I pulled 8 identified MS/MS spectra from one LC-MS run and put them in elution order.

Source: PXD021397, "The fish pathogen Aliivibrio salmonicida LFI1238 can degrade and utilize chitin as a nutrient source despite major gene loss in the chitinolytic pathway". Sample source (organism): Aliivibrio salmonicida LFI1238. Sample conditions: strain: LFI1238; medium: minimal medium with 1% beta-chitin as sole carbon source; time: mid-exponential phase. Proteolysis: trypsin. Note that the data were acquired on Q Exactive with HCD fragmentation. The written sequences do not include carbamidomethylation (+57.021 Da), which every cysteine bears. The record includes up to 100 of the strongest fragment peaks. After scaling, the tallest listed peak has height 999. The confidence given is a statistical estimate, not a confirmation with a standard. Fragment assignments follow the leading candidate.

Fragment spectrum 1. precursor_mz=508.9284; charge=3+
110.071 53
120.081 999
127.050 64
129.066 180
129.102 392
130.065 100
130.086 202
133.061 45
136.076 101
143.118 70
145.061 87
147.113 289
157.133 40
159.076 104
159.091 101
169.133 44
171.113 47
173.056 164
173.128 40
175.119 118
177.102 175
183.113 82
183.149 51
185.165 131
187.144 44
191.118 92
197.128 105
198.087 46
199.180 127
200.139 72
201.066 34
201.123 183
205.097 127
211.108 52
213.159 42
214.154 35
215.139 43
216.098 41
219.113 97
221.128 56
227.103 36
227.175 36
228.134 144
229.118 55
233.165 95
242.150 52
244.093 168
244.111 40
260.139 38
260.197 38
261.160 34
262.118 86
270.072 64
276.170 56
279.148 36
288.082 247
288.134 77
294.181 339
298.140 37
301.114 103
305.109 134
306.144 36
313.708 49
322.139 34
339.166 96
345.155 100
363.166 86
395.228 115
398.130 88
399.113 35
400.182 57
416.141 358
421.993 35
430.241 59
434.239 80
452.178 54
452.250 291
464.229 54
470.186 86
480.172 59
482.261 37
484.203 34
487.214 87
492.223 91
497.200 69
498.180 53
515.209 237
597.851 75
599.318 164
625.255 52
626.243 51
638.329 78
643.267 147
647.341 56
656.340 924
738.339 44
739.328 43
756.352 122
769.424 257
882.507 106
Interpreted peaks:
| m/z | ion |
|---|---|
| 147.113 | y1 |
| 294.181 | y2 |
| 395.228 | y3 |
| 452.250 | y4 |
| 599.318 | y5 |
| 656.340 | y6 |
| 769.424 | y7 |
| 882.507 | y8 |
| 173.056 | b2 |
| 288.082 | b3 |
| 416.141 | b4 |
| 515.209 | b5 |
| 643.267 | b6 |
| 756.352 | b7 |
| 129.102 | y1-H2O |
| 130.086 | y1-NH3 |
| 276.170 | y2-H2O |
| 434.239 | y4-H2O |
| 638.329 | y6-H2O |
| 270.072 | b3-H2O |
| 398.130 | b4-H2O |
| 399.113 | b4-NH3 |
| 497.200 | b5-H2O |
| 498.180 | b5-NH3 |
| 625.255 | b6-H2O |
| 626.243 | b6-NH3 |
| 738.339 | b7-H2O |
| 739.328 | b7-NH3 |
| 145.061 | a2 |
| 487.214 | a5 |
| 143.118 | int. IG-CO |
| 159.076 | int. GT |
| 171.113 | int. IG |
| 177.102 | int. GF-CO |
| 199.180 | int. LI-CO |
| 200.139 | int. QV-CO |
| 205.097 | int. GF |
| 214.154 | int. QL-CO |
| 216.098 | int. DQ-CO |
| 227.175 | int. LI |
| 228.134 | int. QV |
| 242.150 | int. QL |
| 244.093 | int. DQ |
| 262.118 | int. GFG |
| 288.134 | int. FGT-H2O |
| 301.114 | int. GDQ |
| 306.144 | int. FGT |
| 363.166 | int. GFGT |
| 400.182 | int. GDQV |
| 120.081 | immonium F |
Interpretation: DGDQVQLIGFGTFK (high)
Bond coverage: 12 of 13; Neutral mass: 1523.763 Da; Order not fixed by the main ion series: D1-G2

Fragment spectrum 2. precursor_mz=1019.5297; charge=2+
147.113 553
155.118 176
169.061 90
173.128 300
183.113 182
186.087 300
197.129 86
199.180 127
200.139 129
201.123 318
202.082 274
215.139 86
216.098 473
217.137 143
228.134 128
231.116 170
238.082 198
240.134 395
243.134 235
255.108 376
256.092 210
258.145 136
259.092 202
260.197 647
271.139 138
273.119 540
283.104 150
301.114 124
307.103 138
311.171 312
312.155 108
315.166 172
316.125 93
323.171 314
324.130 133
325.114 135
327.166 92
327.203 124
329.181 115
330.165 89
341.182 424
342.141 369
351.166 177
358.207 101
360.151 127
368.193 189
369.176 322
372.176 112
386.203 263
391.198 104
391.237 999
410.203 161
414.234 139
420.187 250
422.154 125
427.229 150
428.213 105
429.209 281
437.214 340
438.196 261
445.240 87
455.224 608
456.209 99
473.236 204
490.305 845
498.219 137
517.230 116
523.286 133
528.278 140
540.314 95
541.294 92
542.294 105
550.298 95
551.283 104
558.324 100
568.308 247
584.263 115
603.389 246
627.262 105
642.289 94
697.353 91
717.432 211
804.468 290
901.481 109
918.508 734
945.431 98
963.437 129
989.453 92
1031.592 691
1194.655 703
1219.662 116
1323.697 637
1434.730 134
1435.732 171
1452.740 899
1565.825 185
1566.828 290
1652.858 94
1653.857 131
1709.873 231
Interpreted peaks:
| m/z | ion |
|---|---|
| 147.113 | y1 |
| 260.197 | y2 |
| 391.237 | y3 |
| 490.305 | y4 |
| 603.389 | y5 |
| 717.432 | y6 |
| 804.468 | y7 |
| 918.508 | y8 |
| 1031.592 | y9 |
| 1194.655 | y10 |
| 1323.697 | y11 |
| 1452.740 | y12 |
| 1565.825 | y13 |
| 1652.858 | y14 |
| 1709.873 | y15 |
| 201.123 | b2 |
| 329.181 | b3 |
| 386.203 | b4 |
| 473.236 | b5 |
| 901.481 | y8-NH3 |
| 1434.730 | y12-H2O |
| 183.113 | b2-H2O |
| 311.171 | b3-H2O |
| 312.155 | b3-NH3 |
| 368.193 | b4-H2O |
| 369.176 | b4-NH3 |
| 455.224 | b5-H2O |
| 456.209 | b5-NH3 |
| 568.308 | b6-H2O |
| 697.353 | b7-H2O |
| 989.453 | b9-H2O |
| 173.128 | a2 |
| 358.207 | a4 |
| 445.240 | a5 |
| 186.087 | int. QG |
| 200.139 | int. LN-CO |
| 202.082 | int. NS |
| 215.139 | int. IE-CO |
| 216.098 | int. SQ |
| 228.134 | int. LN |
| 231.116 | int. VM |
| 240.134 | int. GSI-H2O |
| 243.134 | int. IE |
| 255.108 | int. SQG-H2O |
| 258.145 | int. GSI |
| 259.092 | int. EE |
| 273.119 | int. SQG |
| 315.166 | int. LNS |
| 316.125 | int. NSN |
| 327.203 | int. NIV |
| 330.165 | int. SIE |
| 360.151 | int. SQGS |
| 372.176 | int. IEE |
| 391.198 | int. YLN |
| 414.234 | int. SNIV |
| 422.154 | int. EEY |
| 429.209 | int. LNSN |
| 1435.732 | y12-H2O iso1 |
| 1566.828 | y13 iso1 |
| 1653.857 | y14 iso1 |
Interpretation: LSQGSIEEYLNSNIVMLK (high)
Bond coverage: 16 of 17; Neutral mass: 2037.045 Da; Order not fixed by the main ion series: L1-S2

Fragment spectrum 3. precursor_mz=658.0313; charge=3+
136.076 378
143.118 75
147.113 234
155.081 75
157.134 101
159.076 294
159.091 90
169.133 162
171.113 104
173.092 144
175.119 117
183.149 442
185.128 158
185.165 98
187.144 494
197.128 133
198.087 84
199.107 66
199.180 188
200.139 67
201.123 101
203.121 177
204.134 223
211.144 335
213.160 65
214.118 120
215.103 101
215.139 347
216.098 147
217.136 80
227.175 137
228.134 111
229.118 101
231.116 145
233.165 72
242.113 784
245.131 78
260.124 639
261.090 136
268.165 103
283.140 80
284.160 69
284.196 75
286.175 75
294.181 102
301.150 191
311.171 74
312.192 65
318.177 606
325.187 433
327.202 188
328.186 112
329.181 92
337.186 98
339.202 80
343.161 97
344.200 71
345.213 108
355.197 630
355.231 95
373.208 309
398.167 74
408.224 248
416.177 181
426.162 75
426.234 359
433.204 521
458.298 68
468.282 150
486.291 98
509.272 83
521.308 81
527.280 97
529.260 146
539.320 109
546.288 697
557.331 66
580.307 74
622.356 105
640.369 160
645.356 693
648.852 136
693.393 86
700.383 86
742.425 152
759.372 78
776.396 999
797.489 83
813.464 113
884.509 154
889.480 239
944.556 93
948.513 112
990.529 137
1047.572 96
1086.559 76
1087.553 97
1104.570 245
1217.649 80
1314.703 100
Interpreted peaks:
| m/z | ion |
|---|---|
| 147.113 | y1 |
| 204.134 | y2 |
| 318.177 | y3 |
| 433.204 | y4 |
| 546.288 | y5 |
| 645.356 | y6 |
| 776.396 | y7 |
| 889.480 | y8 |
| 990.529 | y9 |
| 1104.570 | y10 |
| 1217.649 | y11 |
| 1314.703 | y12 |
| 159.076 | b2 |
| 260.124 | b3 |
| 373.208 | b4 |
| 486.291 | b5 |
| 557.331 | b6 |
| 301.150 | y3-NH3 |
| 416.177 | y4-NH3 |
| 529.260 | y5-NH3 |
| 759.372 | y7-NH3 |
| 1086.559 | y10-H2O |
| 1087.553 | y10-NH3 |
| 648.852 | y12-H2O++ |
| 242.113 | b3-H2O |
| 355.197 | b4-H2O |
| 468.282 | b5-H2O |
| 539.320 | b6-H2O |
| 640.369 | b7-H2O |
| 345.213 | a4 |
| 458.298 | a5 |
| 155.081 | int. AT-H2O |
| 157.134 | int. IA-CO |
| 171.113 | int. TP-CO |
| 173.092 | int. AT |
| 183.149 | int. PL-CO |
| 185.128 | int. IA |
| 185.165 | int. VL-CO |
| 187.144 | int. TL-CO |
| 197.128 | int. TL-H2O |
| 198.087 | int. NT-H2O |
| 199.107 | int. TP |
| 199.180 | int. LI-CO |
| 200.139 | int. LN-CO |
| 201.123 | int. LD-CO |
| 203.121 | int. MV-CO |
| 211.144 | int. PL |
| 213.160 | int. VL |
| 215.139 | int. TL |
| 216.098 | int. NT |
| 217.136 | int. LM-CO |
| 227.175 | int. LI |
| 228.134 | int. LN |
| 229.118 | int. LD |
| 231.116 | int. MV |
| 245.131 | int. LM |
| 268.165 | int. ATL-H2O |
| 286.175 | int. ATL |
| 294.181 | int. TPL-H2O |
| 311.171 | int. LNT-H2O |
| 312.192 | int. TPL |
| 325.187 | int. PLN |
| 328.186 | int. VLD |
| 329.181 | int. LNT |
| 343.161 | int. LDN |
| 344.200 | int. LMV |
| 426.234 | int. TPLN |
Interpretation: SATLIATPLNTLMVLDNGK (high)
Bond coverage: 17 of 18; Neutral mass: 1971.072 Da; Order not fixed by the main ion series: S1-A2

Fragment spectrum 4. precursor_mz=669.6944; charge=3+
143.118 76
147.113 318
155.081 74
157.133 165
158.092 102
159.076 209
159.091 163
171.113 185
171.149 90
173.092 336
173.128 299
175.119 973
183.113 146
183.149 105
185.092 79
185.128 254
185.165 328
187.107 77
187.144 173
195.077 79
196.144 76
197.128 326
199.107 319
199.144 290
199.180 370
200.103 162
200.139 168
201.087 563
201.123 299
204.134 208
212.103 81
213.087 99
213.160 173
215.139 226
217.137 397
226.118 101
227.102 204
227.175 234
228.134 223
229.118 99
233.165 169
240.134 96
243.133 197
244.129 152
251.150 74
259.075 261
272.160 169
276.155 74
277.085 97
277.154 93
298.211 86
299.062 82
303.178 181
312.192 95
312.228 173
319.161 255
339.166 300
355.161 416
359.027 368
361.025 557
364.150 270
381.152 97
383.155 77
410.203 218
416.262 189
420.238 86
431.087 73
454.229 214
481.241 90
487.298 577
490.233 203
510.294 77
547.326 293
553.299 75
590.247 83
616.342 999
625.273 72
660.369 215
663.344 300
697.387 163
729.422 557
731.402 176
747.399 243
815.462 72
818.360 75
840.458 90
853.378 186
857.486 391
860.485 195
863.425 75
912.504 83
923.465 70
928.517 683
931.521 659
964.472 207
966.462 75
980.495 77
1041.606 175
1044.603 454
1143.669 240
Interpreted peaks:
| m/z | ion |
|---|---|
| 175.119 | y1 |
| 303.178 | y2 |
| 416.262 | y3 |
| 487.298 | y4 |
| 616.342 | y5 |
| 729.422 | y6 |
| 857.486 | y7 |
| 928.517 | y8 |
| 1041.606 | y9 |
| 201.087 | b2 |
| 364.150 | b3 |
| 853.378 | b7 |
| 966.462 | b8 |
| 158.092 | y1-NH3 |
| 840.458 | y7-NH3 |
| 420.238 | y7-H2O++ |
| 173.092 | a2 |
| 298.211 | int. LLA |
| 490.233 | int. LTQM[+15.9949] |
Interpretation: AEYLTQM[+15.9949]LLAQIEAIQR (high)
Bond coverage: 12 of 16; Neutral mass: 2006.061 Da; Order not fixed by the main ion series: A1-E2, L4-M7

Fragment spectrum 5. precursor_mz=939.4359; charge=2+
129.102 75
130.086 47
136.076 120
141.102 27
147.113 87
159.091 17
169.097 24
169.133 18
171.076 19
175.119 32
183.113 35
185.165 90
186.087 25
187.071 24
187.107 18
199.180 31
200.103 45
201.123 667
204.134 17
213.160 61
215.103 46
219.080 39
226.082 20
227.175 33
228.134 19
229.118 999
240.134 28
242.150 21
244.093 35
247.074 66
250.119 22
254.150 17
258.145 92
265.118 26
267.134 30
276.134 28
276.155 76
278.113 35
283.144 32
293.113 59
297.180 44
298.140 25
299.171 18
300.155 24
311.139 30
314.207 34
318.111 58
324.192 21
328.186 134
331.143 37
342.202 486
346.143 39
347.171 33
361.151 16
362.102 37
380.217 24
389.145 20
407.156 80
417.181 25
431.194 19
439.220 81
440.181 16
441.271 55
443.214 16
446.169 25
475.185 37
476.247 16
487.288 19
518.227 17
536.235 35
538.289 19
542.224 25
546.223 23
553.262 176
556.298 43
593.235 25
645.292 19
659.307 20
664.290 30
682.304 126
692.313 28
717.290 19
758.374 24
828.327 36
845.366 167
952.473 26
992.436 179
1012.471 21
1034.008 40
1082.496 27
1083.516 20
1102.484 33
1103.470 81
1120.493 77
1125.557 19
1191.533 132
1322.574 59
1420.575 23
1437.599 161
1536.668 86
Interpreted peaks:
| m/z | ion |
|---|---|
| 147.113 | y1 |
| 276.155 | y2 |
| 439.220 | y3 |
| 553.262 | y4 |
| 682.304 | y5 |
| 845.366 | y6 |
| 992.436 | y7 |
| 1120.493 | y8 |
| 1191.533 | y9 |
| 1322.574 | y10 |
| 1437.599 | y11 |
| 1536.668 | y12 |
| 229.118 | b2 |
| 342.202 | b3 |
| 441.271 | b4 |
| 556.298 | b5 |
| 758.374 | b7 |
| 129.102 | y1-H2O |
| 130.086 | y1-NH3 |
| 258.145 | y2-H2O |
| 536.235 | y4-NH3 |
| 664.290 | y5-H2O |
| 1102.484 | y8-H2O |
| 1103.470 | y8-NH3 |
| 1420.575 | y11-NH3 |
| 324.192 | b3-H2O |
| 538.289 | b5-H2O |
| 201.123 | a2 |
| 314.207 | a3 |
| 185.165 | int. IV-CO |
| 187.107 | int. VD-CO |
| 199.180 | int. LI-CO |
| 200.103 | int. AQ |
| 213.160 | int. IV |
| 215.103 | int. VD |
| 219.080 | int. DM-CO |
| 226.082 | int. EN-H2O |
| 227.175 | int. LI |
| 244.093 | int. EN |
| 247.074 | int. DM |
| 250.119 | int. NY-CO |
| 265.118 | int. YE-CO |
| 276.134 | int. QF |
| 278.113 | int. NY |
| 283.144 | int. FY-CO |
| 293.113 | int. YE |
| 311.139 | int. FY |
| 318.111 | int. DMA |
| 328.186 | int. IVD |
| 331.143 | int. MAQ |
| 346.143 | int. VDM |
| 347.171 | int. AQF |
| 389.145 | int. YEN-H2O |
| 407.156 | int. YEN |
| 417.181 | int. VDMA |
| 440.181 | int. FYE |
| 446.169 | int. DMAQ |
| 136.076 | immonium Y |
Interpretation: DLIVDMAQFYENYEK (high)
Bond coverage: 13 of 14; Neutral mass: 1876.857 Da; Order not fixed by the main ion series: D1-L2

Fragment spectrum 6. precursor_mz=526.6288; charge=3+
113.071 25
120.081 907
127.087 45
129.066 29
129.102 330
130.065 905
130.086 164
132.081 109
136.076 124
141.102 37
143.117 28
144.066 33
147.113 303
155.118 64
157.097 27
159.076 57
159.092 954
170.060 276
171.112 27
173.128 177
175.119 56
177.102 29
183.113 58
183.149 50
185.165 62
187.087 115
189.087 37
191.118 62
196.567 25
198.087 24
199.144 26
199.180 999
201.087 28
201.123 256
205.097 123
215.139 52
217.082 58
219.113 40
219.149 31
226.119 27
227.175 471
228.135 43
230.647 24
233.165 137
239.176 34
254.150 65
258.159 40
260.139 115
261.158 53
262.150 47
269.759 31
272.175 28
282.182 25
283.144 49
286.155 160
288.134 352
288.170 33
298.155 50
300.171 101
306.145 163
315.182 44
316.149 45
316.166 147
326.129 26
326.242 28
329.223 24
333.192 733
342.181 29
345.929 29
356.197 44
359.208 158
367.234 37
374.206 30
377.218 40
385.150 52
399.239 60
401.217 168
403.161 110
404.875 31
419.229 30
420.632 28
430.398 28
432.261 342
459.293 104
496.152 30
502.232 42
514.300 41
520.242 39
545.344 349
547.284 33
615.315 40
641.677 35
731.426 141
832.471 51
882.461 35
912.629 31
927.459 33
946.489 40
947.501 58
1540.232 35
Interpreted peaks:
| m/z | ion |
|---|---|
| 147.113 | y1 |
| 333.192 | y2 |
| 432.261 | y3 |
| 545.344 | y4 |
| 731.426 | y5 |
| 832.471 | y6 |
| 947.501 | y7 |
| 227.175 | b2 |
| 129.102 | y1-H2O |
| 130.086 | y1-NH3 |
| 315.182 | y2-H2O |
| 316.166 | y2-NH3 |
| 514.300 | b5-H2O |
| 199.180 | a2 |
| 159.076 | int. GT |
| 173.128 | int. TV-CO |
| 177.102 | int. FG-CO |
| 183.113 | int. TV-H2O |
| 189.087 | int. DT-CO |
| 201.123 | int. TV |
| 205.097 | int. FG |
| 217.082 | int. DT |
| 233.165 | int. LF-CO |
| 258.159 | int. VW-CO |
| 260.139 | int. TW-CO |
| 261.158 | int. LF |
| 272.175 | int. WL-CO |
| 286.155 | int. VW |
| 288.134 | int. TW |
| 300.171 | int. WL |
| 306.145 | int. FGT |
| 316.149 | int. TVD |
| 385.150 | int. DTW-H2O |
| 399.239 | int. WLV |
| 401.217 | int. TWL |
| 403.161 | int. DTW |
| 419.229 | int. LFGT |
| 502.232 | int. VDTW |
| 120.081 | immonium F |
| 159.092 | immonium W |
Interpretation: LLFGTVDTWLVWK (high)
Bond coverage: 8 of 12; Neutral mass: 1576.865 Da; Order not fixed by the main ion series: F3-V6

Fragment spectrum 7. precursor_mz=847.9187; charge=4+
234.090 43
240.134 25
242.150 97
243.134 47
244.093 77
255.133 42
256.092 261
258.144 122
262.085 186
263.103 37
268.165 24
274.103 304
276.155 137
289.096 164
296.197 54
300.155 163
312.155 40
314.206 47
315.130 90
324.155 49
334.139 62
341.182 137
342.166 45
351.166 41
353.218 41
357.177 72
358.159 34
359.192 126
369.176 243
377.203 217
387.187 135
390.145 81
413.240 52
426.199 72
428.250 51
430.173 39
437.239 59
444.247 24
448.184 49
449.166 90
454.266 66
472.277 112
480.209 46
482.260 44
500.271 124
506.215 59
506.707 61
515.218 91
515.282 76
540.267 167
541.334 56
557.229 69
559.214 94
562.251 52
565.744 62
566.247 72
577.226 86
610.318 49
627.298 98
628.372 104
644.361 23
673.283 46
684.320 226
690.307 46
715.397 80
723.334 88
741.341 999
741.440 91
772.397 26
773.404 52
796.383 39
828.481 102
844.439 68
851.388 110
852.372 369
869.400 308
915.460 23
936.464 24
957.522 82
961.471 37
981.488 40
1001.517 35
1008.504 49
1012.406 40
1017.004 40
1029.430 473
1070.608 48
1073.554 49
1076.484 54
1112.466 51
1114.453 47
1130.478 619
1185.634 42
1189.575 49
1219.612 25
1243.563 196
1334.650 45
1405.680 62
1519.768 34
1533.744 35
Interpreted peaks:
| m/z | ion |
|---|---|
| 276.155 | y2 |
| 377.203 | y3 |
| 540.267 | y4 |
| 627.298 | y5 |
| 684.320 | y6 |
| 741.341 | y7 |
| 869.400 | y8 |
| 1029.430 | y9 |
| 515.218 | y9++ |
| 1130.478 | y10 |
| 565.744 | y10++ |
| 1243.563 | y11 |
| 274.103 | b3 |
| 387.187 | b4 |
| 500.271 | b5 |
| 1076.484 | b10 |
| 1189.575 | b11 |
| 981.488 | b18++ |
| 1017.004 | b19++ |
| 1073.554 | b20++ |
| 258.144 | y2-H2O |
| 359.192 | y3-H2O |
| 723.334 | y7-H2O |
| 851.388 | y8-H2O |
| 852.372 | y8-NH3 |
| 426.199 | y8-H2O++ |
| 1012.406 | y9-NH3 |
| 506.215 | y9-H2O++ |
| 506.707 | y9-NH3++ |
| 1112.466 | y10-H2O |
| 557.229 | y10-NH3++ |
| 256.092 | b3-H2O |
| 369.176 | b4-H2O |
| 482.260 | b5-H2O |
| 610.318 | b6-H2O |
| 796.383 | b8-H2O |
| 915.460 | b17-NH3++ |
| 472.277 | a5 |
| 234.090 | int. TC-CO |
| 242.150 | int. LQ |
| 243.134 | int. IE |
| 244.093 | int. QD |
| 262.085 | int. TC |
| 263.103 | int. FD |
| 289.096 | int. CQ |
| 296.197 | int. SLL-H2O |
| 300.155 | int. LDA |
| 314.206 | int. SLL |
| 315.130 | int. QDA |
| 334.139 | int. DAF |
| 357.177 | int. LQD |
| 358.159 | int. DIE |
| 390.145 | int. TCQ |
| 413.240 | int. LDAI |
| 428.250 | int. KLDA |
| 444.247 | int. SKLD |
| 449.166 | int. DAFD |
| 566.247 | y10++ iso1 |
Interpretation: GESLLQDAFDIESLSKLDAIITCQGGSYTEK (high)
Bond coverage: 17 of 30; Neutral mass: 3387.646 Da; Order not fixed by the main ion series: G1-S3, Q6-D10, E12-D18, E30-K31

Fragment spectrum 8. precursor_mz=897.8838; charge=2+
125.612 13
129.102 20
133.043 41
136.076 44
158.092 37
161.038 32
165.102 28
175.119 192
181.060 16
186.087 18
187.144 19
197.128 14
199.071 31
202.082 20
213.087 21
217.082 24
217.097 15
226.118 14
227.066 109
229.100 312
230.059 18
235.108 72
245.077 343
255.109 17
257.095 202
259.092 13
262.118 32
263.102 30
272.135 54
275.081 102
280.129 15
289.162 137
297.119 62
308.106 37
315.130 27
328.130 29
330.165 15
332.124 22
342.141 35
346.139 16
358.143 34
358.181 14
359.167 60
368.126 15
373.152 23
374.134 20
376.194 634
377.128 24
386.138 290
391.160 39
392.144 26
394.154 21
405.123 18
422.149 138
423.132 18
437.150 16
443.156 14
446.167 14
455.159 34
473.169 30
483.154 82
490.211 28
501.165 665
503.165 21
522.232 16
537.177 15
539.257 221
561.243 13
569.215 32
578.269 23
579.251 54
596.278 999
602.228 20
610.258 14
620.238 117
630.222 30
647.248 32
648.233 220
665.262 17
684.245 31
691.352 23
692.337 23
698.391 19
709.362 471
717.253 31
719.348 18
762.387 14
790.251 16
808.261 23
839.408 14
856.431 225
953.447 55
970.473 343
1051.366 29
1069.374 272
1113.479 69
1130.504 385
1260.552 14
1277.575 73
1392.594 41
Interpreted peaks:
| m/z | ion |
|---|---|
| 175.119 | y1 |
| 289.162 | y2 |
| 376.194 | y3 |
| 539.257 | y4 |
| 596.278 | y5 |
| 709.362 | y6 |
| 856.431 | y7 |
| 970.473 | y8 |
| 1130.504 | y9 |
| 1277.575 | y10 |
| 1392.594 | y11 |
| 665.262 | b5 |
| 158.092 | y1-NH3 |
| 272.135 | y2-NH3 |
| 358.181 | y3-H2O |
| 359.167 | y3-NH3 |
| 522.232 | y4-NH3 |
| 578.269 | y5-H2O |
| 579.251 | y5-NH3 |
| 691.352 | y6-H2O |
| 692.337 | y6-NH3 |
| 839.408 | y7-NH3 |
| 953.447 | y8-NH3 |
| 1113.479 | y9-NH3 |
| 1260.552 | y10-NH3 |
| 647.248 | b5-H2O |
| 1069.374 | b8-NH3 |
| 133.043 | a1 |
| 202.082 | int. SN |
| 217.082 | int. ED-CO |
| 227.066 | int. ED-H2O |
| 235.108 | int. DF-CO |
| 245.077 | int. ED |
| 262.118 | int. NF |
| 263.102 | int. DF |
| 275.081 | int. CN |
| 308.106 | int. FC |
| 374.134 | int. EDF-H2O |
| 392.144 | int. EDF |
| 422.149 | int. FCN |
| 423.132 | int. DFC |
| 537.177 | int. DFCN |
| 569.215 | int. FCNF |
| 136.076 | immonium Y |
Interpretation: CIEDFCNFLGYSNR (high)
Bond coverage: 11 of 13; Neutral mass: 1793.753 Da; Order not fixed by the main ion series: C1-E3